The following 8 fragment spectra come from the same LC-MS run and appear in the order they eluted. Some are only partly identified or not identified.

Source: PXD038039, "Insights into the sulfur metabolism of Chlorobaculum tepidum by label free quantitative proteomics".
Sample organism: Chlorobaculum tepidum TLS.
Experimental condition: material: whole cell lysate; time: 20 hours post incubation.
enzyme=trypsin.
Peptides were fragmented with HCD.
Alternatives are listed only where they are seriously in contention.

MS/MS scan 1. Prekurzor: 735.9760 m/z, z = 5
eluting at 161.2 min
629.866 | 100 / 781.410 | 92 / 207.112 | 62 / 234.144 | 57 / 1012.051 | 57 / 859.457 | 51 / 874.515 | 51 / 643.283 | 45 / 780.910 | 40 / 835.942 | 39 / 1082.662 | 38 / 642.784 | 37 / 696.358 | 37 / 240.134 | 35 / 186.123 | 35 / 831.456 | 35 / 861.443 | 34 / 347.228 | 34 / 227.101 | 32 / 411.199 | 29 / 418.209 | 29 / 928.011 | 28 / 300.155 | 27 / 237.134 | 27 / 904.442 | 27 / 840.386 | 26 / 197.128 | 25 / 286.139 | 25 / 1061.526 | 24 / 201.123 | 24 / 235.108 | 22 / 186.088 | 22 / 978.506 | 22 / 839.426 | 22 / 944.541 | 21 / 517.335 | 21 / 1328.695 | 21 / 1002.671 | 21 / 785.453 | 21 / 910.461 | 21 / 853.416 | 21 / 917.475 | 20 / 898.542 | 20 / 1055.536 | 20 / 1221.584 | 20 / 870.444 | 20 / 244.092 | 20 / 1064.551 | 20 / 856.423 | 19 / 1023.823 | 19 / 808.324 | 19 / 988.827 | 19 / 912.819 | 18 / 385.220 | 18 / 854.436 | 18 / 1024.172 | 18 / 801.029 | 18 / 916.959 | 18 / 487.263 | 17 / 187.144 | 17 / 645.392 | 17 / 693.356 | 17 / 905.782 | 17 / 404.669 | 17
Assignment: FSSSVHVDGLLYREDIQGSIAHATM(+15.99)LGEQGIISK via the M+1 peak
Confidence: possible
Ions assigned:
629.866 | 100 [?] / 781.410 | 92 [?] / 207.112 | 62 [a2] / 234.144 | 57 [y2] / 1012.051 | 57 [?] / 859.457 | 51 [?] / 874.515 | 51 [?] / 643.283 | 45 [?] / 780.910 | 40 [?] / 835.942 | 39 [?] / 1082.662 | 38 [?] / 642.784 | 37 [?] / 696.358 | 37 [?] / 240.134 | 35 [?] / 186.123 | 35 [?] / 831.456 | 35 [y8] / 861.443 | 34 [?] / 347.228 | 34 [y3] / 227.101 | 32 [?] / 411.199 | 29 [?] / 418.209 | 29 [?] / 928.011 | 28 [?] / 300.155 | 27 [?] / 237.134 | 27 [?] / 904.442 | 27 [?] / 840.386 | 26 [?] / 197.128 | 25 [?] / 286.139 | 25 [?] / 1061.526 | 24 [?] / 201.123 | 24 [?] / 235.108 | 22 [b2] / 186.088 | 22 [?] / 978.506 | 22 [?] / 839.426 | 22 [?] / 944.541 | 21 [y9] / 517.335 | 21 [y5] / 1328.695 | 21 [?] / 1002.671 | 21 [?] / 785.453 | 21 [?] / 910.461 | 21 [?] / 853.416 | 21 [b15 2+] / 917.475 | 20 [?] / 898.542 | 20 [?] / 1055.536 | 20 [?] / 1221.584 | 20 [?] / 870.444 | 20 [?] / 244.092 | 20 [?] / 1064.551 | 20 [?] / 856.423 | 19 [?] / 1023.823 | 19 [?] / 808.324 | 19 [?] / 988.827 | 19 [?] / 912.819 | 18 [?] / 385.220 | 18 [?] / 854.436 | 18 [?] / 1024.172 | 18 [?] / 801.029 | 18 [?] / 916.959 | 18 [?] / 487.263 | 17 [?] / 187.144 | 17 [?] / 645.392 | 17 [y6] / 693.356 | 17 [?] / 905.782 | 17 [?] / 404.669 | 17 [?]

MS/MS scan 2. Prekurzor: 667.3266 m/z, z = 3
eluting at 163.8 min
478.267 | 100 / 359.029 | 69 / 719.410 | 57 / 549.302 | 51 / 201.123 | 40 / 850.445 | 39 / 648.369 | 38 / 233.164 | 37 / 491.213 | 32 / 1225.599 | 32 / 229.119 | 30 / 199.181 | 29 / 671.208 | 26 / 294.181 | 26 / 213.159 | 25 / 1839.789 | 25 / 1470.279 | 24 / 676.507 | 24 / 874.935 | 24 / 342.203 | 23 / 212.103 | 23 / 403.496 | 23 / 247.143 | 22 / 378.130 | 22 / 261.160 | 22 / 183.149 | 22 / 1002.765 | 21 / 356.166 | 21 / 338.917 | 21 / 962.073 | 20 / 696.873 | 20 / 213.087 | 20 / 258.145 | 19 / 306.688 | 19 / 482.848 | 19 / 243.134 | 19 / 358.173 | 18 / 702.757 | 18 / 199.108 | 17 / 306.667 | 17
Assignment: LFDDIWSGSQMAVAPSFK via the M+1 peak
Confidence: probable
Ions assigned:
478.267 | 100 [y4] / 359.029 | 69 [?] / 719.410 | 57 [y7] / 549.302 | 51 [y5] / 201.123 | 40 [?] / 850.445 | 39 [y8] / 648.369 | 38 [y6] / 233.164 | 37 [a2] / 491.213 | 32 [b4] / 1225.599 | 32 [?] / 229.119 | 30 [?] / 199.181 | 29 [?] / 671.208 | 26 [?] / 294.181 | 26 [y2] / 213.159 | 25 [?] / 1839.789 | 25 [?] / 1470.279 | 24 [?] / 676.507 | 24 [?] / 874.935 | 24 [?] / 342.203 | 23 [?] / 212.103 | 23 [?] / 403.496 | 23 [?] / 247.143 | 22 [?] / 378.130 | 22 [int. FDD] / 261.160 | 22 [b2] / 183.149 | 22 [?] / 1002.765 | 21 [?] / 356.166 | 21 [?] / 338.917 | 21 [?] / 962.073 | 20 [?] / 696.873 | 20 [?] / 213.087 | 20 [?] / 258.145 | 19 [?] / 306.688 | 19 [?] / 482.848 | 19 [?] / 243.134 | 19 [?] / 358.173 | 18 [b3-H2O] / 702.757 | 18 [?] / 199.108 | 17 [?] / 306.667 | 17 [?]

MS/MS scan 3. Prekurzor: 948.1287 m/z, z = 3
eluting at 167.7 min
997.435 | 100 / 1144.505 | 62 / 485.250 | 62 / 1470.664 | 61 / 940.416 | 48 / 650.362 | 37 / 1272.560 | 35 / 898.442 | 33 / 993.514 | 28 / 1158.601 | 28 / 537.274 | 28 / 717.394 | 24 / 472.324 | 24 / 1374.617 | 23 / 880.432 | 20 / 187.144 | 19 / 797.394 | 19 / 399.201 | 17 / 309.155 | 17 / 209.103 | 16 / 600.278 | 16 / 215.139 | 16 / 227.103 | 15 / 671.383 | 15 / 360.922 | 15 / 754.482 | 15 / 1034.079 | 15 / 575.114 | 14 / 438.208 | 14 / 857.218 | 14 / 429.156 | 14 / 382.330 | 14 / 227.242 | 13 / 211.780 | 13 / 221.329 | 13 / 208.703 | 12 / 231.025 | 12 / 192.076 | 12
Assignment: AHAGTVIM(+15.99)TIFVNPTQFGPNEDFYR via the M+1 peak
Confidence: confident
Ions assigned:
997.435 | 100 [y8] / 1144.505 | 62 [y9] / 485.250 | 62 [y3] / 1470.664 | 61 [y12] / 940.416 | 48 [y7] / 650.362 | 37 [b7] / 1272.560 | 35 [y10] / 898.442 | 33 [b9] / 993.514 | 28 [b10-H2O] / 1158.601 | 28 [b11] / 537.274 | 28 [b6] / 717.394 | 24 [?] / 472.324 | 24 [?] / 1374.617 | 23 [?] / 880.432 | 20 [b9-H2O] / 187.144 | 19 [int. TI-CO] / 797.394 | 19 [b8] / 399.201 | 17 [b8 2+] / 309.155 | 17 [?] / 209.103 | 16 [b2] / 600.278 | 16 [y4] / 215.139 | 16 [int. TI] / 227.103 | 15 [?] / 671.383 | 15 [?] / 360.922 | 15 [?] / 754.482 | 15 [?] / 1034.079 | 15 [?] / 575.114 | 14 [?] / 438.208 | 14 [b5] / 857.218 | 14 [?] / 429.156 | 14 [?] / 382.330 | 14 [?] / 227.242 | 13 [?] / 211.780 | 13 [?] / 221.329 | 13 [?] / 208.703 | 12 [?] / 231.025 | 12 [?] / 192.076 | 12 [?]

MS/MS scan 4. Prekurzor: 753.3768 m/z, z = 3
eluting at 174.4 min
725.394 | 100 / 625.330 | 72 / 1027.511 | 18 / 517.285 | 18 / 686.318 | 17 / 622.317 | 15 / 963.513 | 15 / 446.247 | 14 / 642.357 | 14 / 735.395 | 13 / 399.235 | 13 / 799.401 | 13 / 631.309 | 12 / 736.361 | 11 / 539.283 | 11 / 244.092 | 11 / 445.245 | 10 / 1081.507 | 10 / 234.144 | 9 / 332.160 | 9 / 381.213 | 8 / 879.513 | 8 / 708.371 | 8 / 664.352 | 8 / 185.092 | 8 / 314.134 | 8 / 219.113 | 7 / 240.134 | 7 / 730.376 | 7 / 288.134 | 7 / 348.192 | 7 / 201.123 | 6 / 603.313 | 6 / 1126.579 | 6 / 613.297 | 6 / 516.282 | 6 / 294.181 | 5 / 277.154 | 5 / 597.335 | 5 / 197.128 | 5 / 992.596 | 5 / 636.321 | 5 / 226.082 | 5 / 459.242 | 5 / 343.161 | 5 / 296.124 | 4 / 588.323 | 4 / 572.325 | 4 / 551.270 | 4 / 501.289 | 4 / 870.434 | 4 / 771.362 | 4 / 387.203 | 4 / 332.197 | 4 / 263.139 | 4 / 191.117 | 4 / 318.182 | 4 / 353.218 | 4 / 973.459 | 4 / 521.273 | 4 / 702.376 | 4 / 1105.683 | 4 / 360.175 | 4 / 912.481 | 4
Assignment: GTPSEFGLVNEVDLIM(+15.99)GTFSK via the M+1 peak
Confidence: probable
Ions assigned:
725.394 | 100 [?] / 625.330 | 72 [?] / 1027.511 | 18 [y9] / 517.285 | 18 [?] / 686.318 | 17 [y6] / 622.317 | 15 [y6-CH4SO] / 963.513 | 15 [y9-CH4SO] / 446.247 | 14 [?] / 642.357 | 14 [?] / 735.395 | 13 [?] / 399.235 | 13 [?] / 799.401 | 13 [y7] / 631.309 | 12 [?] / 736.361 | 11 [?] / 539.283 | 11 [y5] / 244.092 | 11 [?] / 445.245 | 10 [?] / 1081.507 | 10 [?] / 234.144 | 9 [y2] / 332.160 | 9 [?] / 381.213 | 8 [y3] / 879.513 | 8 [?] / 708.371 | 8 [?] / 664.352 | 8 [?] / 185.092 | 8 [?] / 314.134 | 8 [?] / 219.113 | 7 [?] / 240.134 | 7 [?] / 730.376 | 7 [?] / 288.134 | 7 [?] / 348.192 | 7 [?] / 201.123 | 6 [?] / 603.313 | 6 [?] / 1126.579 | 6 [y10] / 613.297 | 6 [?] / 516.282 | 6 [?] / 294.181 | 5 [?] / 277.154 | 5 [?] / 597.335 | 5 [?] / 197.128 | 5 [?] / 992.596 | 5 [?] / 636.321 | 5 [?] / 226.082 | 5 [?] / 459.242 | 5 [?] / 343.161 | 5 [b4] / 296.124 | 4 [?] / 588.323 | 4 [?] / 572.325 | 4 [?] / 551.270 | 4 [?] / 501.289 | 4 [?] / 870.434 | 4 [b9-H2O] / 771.362 | 4 [b8-H2O] / 387.203 | 4 [?] / 332.197 | 4 [?] / 263.139 | 4 [?] / 191.117 | 4 [?] / 318.182 | 4 [?] / 353.218 | 4 [?] / 973.459 | 4 [?] / 521.273 | 4 [y5-H2O] / 702.376 | 4 [?] / 1105.683 | 4 [?] / 360.175 | 4 [?] / 912.481 | 4 [y8]

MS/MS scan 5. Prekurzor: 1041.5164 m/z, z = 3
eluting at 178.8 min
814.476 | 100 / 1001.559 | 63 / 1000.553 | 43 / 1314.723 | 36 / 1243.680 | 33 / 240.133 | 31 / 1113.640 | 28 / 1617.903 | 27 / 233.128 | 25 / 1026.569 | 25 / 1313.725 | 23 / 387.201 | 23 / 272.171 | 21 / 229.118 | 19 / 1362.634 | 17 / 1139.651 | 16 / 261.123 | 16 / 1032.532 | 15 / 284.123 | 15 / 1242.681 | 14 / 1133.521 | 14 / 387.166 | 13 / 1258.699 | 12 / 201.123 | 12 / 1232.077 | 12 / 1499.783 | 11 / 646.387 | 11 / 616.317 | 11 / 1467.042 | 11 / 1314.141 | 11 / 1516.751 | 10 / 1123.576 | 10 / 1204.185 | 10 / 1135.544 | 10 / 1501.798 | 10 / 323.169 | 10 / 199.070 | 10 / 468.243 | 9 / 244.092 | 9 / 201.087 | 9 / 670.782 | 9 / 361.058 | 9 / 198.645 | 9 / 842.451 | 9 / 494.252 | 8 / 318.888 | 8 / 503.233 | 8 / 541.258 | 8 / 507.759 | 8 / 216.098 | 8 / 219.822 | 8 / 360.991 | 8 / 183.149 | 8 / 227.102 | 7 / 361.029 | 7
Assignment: IDPAAFVKDEQ(+0.98)M(+15.99)PYWAEIWPAAVTLSR via the M+1 peak
Confidence: probable
Ions assigned:
814.476 | 100 [y8] / 1001.559 | 63 [y9 13C] / 1000.553 | 43 [y9] / 1314.723 | 36 [y12 13C] / 1243.680 | 33 [y11 13C] / 240.133 | 31 [int. PAA] / 1113.640 | 28 [y10] / 1617.903 | 27 [?] / 233.128 | 25 [?] / 1026.569 | 25 [?] / 1313.725 | 23 [y12] / 387.201 | 23 [int. PAAF] / 272.171 | 21 [?] / 229.118 | 19 [b2] / 1362.634 | 17 [b12] / 1139.651 | 16 [?] / 261.123 | 16 [?] / 1032.532 | 15 [?] / 284.123 | 15 [int. DPA] / 1242.681 | 14 [y11] / 1133.521 | 14 [?] / 387.166 | 13 [int. WAE] / 1258.699 | 12 [?] / 201.123 | 12 [a2] / 1232.077 | 12 [?] / 1499.783 | 11 [y13] / 646.387 | 11 [y6] / 616.317 | 11 [?] / 1467.042 | 11 [?] / 1314.141 | 11 [?] / 1516.751 | 10 [?] / 1123.576 | 10 [?] / 1204.185 | 10 [?] / 1135.544 | 10 [?] / 1501.798 | 10 [?] / 323.169 | 10 [?] / 199.070 | 10 [?] / 468.243 | 9 [b5] / 244.092 | 9 [?] / 201.087 | 9 [?] / 670.782 | 9 [?] / 361.058 | 9 [?] / 198.645 | 9 [?] / 842.451 | 9 [?] / 494.252 | 8 [?] / 318.888 | 8 [?] / 503.233 | 8 [?] / 541.258 | 8 [?] / 507.759 | 8 [?] / 216.098 | 8 [?] / 219.822 | 8 [?] / 360.991 | 8 [?] / 183.149 | 8 [?] / 227.102 | 7 [?] / 361.029 | 7 [?]

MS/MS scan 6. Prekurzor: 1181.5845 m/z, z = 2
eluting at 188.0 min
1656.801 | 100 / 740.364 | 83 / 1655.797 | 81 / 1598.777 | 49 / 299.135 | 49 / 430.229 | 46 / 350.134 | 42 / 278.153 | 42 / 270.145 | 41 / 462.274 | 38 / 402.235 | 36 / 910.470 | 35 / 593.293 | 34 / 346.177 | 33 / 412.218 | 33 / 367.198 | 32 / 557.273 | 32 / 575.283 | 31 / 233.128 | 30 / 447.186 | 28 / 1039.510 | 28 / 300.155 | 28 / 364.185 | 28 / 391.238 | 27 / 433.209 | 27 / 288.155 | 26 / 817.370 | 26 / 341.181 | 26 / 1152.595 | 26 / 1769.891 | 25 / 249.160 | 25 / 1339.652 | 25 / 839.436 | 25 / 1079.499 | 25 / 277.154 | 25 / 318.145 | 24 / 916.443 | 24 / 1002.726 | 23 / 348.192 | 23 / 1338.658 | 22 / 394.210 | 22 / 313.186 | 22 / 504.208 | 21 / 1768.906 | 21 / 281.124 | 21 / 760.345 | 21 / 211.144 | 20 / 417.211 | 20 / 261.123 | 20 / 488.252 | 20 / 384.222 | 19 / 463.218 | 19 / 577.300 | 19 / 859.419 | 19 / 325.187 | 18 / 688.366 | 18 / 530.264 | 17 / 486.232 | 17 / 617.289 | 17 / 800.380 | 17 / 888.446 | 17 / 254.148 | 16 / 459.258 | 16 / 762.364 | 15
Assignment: AASSLYIGPYGEIEAVYDALMK via the M+1 peak
Confidence: confident
Ions assigned:
1656.801 | 100 [y15 13C] / 740.364 | 83 [y6] / 1655.797 | 81 [y15] / 1598.777 | 49 [y14] / 299.135 | 49 [b4-H2O] / 430.229 | 46 [b5] / 350.134 | 42 [int. YGE] / 278.153 | 42 [y2] / 270.145 | 41 [int. SSL-H2O] / 462.274 | 38 [y4] / 402.235 | 36 [a5] / 910.470 | 35 [y8] / 593.293 | 34 [b6] / 346.177 | 33 [int. SLY-H2O] / 412.218 | 33 [b5-H2O] / 367.198 | 32 [?] / 557.273 | 32 [?] / 575.283 | 31 [b6-H2O] / 233.128 | 30 [?] / 447.186 | 28 [int. PYGE] / 1039.510 | 28 [y9] / 300.155 | 28 [int. GEI] / 364.185 | 28 [int. SLY] / 391.238 | 27 [y3] / 433.209 | 27 [?] / 288.155 | 26 [int. SSL] / 817.370 | 26 [?] / 341.181 | 26 [?] / 1152.595 | 26 [y10] / 1769.891 | 25 [?] / 249.160 | 25 [?] / 1339.652 | 25 [y12 13C] / 839.436 | 25 [y7] / 1079.499 | 25 [?] / 277.154 | 25 [?] / 318.145 | 24 [int. GPY] / 916.443 | 24 [?] / 1002.726 | 23 [?] / 348.192 | 23 [?] / 1338.658 | 22 [y12] / 394.210 | 22 [?] / 313.186 | 22 [?] / 504.208 | 21 [?] / 1768.906 | 21 [?] / 281.124 | 21 [?] / 760.345 | 21 [?] / 211.144 | 20 [?] / 417.211 | 20 [?] / 261.123 | 20 [y2-NH3] / 488.252 | 20 [?] / 384.222 | 19 [?] / 463.218 | 19 [int. YGEI] / 577.300 | 19 [y5] / 859.419 | 19 [?] / 325.187 | 18 [?] / 688.366 | 18 [b7-H2O] / 530.264 | 17 [?] / 486.232 | 17 [?] / 617.289 | 17 [?] / 800.380 | 17 [?] / 888.446 | 17 [?] / 254.148 | 16 [?] / 459.258 | 16 [?] / 762.364 | 15 [?]

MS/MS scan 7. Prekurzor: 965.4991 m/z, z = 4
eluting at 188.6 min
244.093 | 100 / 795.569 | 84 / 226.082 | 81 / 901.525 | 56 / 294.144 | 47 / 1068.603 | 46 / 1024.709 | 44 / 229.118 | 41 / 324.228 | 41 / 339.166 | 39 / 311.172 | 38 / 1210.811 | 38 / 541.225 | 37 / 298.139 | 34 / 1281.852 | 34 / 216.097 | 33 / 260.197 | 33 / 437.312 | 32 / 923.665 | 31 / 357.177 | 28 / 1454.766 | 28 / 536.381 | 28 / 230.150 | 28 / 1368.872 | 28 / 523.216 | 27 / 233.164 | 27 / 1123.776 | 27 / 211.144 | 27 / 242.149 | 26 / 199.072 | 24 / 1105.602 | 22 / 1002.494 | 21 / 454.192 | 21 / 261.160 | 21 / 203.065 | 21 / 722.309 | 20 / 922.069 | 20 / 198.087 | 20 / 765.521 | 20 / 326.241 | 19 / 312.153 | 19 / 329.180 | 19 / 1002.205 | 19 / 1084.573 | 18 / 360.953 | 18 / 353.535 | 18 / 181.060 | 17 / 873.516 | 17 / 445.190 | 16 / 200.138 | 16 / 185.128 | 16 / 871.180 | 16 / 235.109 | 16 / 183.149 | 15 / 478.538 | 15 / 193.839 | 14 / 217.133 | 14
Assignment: ENIDSIQSELDFEKWYDEFTSASVTKPILLVLK via the M+1 peak
Confidence: probable
Ions assigned:
244.093 | 100 [b2] / 795.569 | 84 [y7] / 226.082 | 81 [b2-H2O] / 901.525 | 56 [?] / 294.144 | 47 [?] / 1068.603 | 46 [?] / 1024.709 | 44 [y9] / 229.118 | 41 [int. ID] / 324.228 | 41 [int. PIL] / 339.166 | 39 [b3-H2O] / 311.172 | 38 [?] / 1210.811 | 38 [y11] / 541.225 | 37 [b5-H2O] / 298.139 | 34 [?] / 1281.852 | 34 [y12] / 216.097 | 33 [a2] / 260.197 | 33 [y2] / 437.312 | 32 [int. PILL] / 923.665 | 31 [y8] / 357.177 | 28 [b3] / 1454.766 | 28 [?] / 536.381 | 28 [int. PILLV] / 230.150 | 28 [int. TK] / 1368.872 | 28 [y13] / 523.216 | 27 [?] / 233.164 | 27 [?] / 1123.776 | 27 [y10] / 211.144 | 27 [int. PI] / 242.149 | 26 [int. IQ] / 199.072 | 24 [?] / 1105.602 | 22 [y19 2+] / 1002.494 | 21 [?] / 454.192 | 21 [b4-H2O] / 261.160 | 21 [?] / 203.065 | 21 [int. DS] / 722.309 | 20 [?] / 922.069 | 20 [?] / 198.087 | 20 [?] / 765.521 | 20 [?] / 326.241 | 19 [int. LLV] / 312.153 | 19 [?] / 329.180 | 19 [a3] / 1002.205 | 19 [?] / 1084.573 | 18 [?] / 360.953 | 18 [?] / 353.535 | 18 [?] / 181.060 | 17 [?] / 873.516 | 17 [y16 2+] / 445.190 | 16 [int. SELD] / 200.138 | 16 [?] / 185.128 | 16 [?] / 871.180 | 16 [?] / 235.109 | 16 [?] / 183.149 | 15 [int. PI-CO] / 478.538 | 15 [?] / 193.839 | 14 [?] / 217.133 | 14 [?]

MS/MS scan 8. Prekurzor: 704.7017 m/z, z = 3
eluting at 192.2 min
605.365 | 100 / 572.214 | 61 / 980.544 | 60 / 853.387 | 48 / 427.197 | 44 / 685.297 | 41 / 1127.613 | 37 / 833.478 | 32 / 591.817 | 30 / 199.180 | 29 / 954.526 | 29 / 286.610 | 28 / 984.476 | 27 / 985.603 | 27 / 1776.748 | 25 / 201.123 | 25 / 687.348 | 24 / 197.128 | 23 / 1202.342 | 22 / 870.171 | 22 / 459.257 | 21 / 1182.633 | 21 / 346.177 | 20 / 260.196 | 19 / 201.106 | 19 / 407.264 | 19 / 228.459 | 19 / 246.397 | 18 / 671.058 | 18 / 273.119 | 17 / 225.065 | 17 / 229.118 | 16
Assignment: HSAEM(+15.99)LVSIFFEVPTFLK via the M+1 peak
Confidence: probable
Ions assigned:
605.365 | 100 [y5] / 572.214 | 61 [b5] / 980.544 | 60 [y8] / 853.387 | 48 [b8-H2O] / 427.197 | 44 [b8-H2O 2+] / 685.297 | 41 [b6] / 1127.613 | 37 [y9] / 833.478 | 32 [y7] / 591.817 | 30 [?] / 199.180 | 29 [?] / 954.526 | 29 [?] / 286.610 | 28 [b5 2+] / 984.476 | 27 [b9] / 985.603 | 27 [?] / 1776.748 | 25 [?] / 201.123 | 25 [int. SI] / 687.348 | 24 [?] / 197.128 | 23 [int. VP] / 1202.342 | 22 [?] / 870.171 | 22 [?] / 459.257 | 21 [int. PTFL] / 1182.633 | 21 [?] / 346.177 | 20 [int. PTF] / 260.196 | 19 [y2] / 201.106 | 19 [?] / 407.264 | 19 [y3] / 228.459 | 19 [?] / 246.397 | 18 [?] / 671.058 | 18 [?] / 273.119 | 17 [?] / 225.065 | 17 [?] / 229.118 | 16 [int. EV]